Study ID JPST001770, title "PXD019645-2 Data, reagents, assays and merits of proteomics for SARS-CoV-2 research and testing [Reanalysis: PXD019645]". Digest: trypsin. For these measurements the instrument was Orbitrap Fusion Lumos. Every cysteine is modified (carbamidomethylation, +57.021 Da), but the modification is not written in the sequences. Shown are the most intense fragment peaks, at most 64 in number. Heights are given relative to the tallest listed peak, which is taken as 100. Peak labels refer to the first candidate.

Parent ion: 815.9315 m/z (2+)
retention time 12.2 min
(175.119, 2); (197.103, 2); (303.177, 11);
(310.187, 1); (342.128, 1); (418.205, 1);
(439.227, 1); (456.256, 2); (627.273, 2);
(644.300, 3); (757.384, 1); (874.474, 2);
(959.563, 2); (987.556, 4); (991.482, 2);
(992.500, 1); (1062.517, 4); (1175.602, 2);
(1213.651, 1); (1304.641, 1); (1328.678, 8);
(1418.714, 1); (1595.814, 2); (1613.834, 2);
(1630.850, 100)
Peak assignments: 175.119: y(1) +R; 303.177: y(3) +AG; 418.205: y(4) +D; 644.300: y(6) +PE; 757.384: y(7) +L; 991.482: y(9) +SF; 1062.517: y(10) +A; 1175.602: y(11) +I; 1304.641: y(12) +E; 456.256: b(4); 874.474: b(8); 987.556: b(9) +L; 1213.651: b(11) +PE; 1328.678: b(12) +D; 627.273: y(6)-NH3; 197.103: b(2)-NH3; 310.187: b(3)-NH3; 439.227: b(4)-NH3; 959.563: a(9); 1630.850: prec; 342.128: PED internal
Rank 1: GRLEIASFLPEDAGR
How sure: confident, 99%
Molecular formula: C71H115N21O23 | Monoisotopic mass: 1629.8475 Da | Error: +0.6 ppm | Share of listed intensity explained: 96% | Backbone bonds with an ion: 9 of 14 | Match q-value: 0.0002 | Neutral mass: 1629.848 Da | Residues whose order the peaks leave open: G1-L3, S7-F8, P10-E11, A13-G14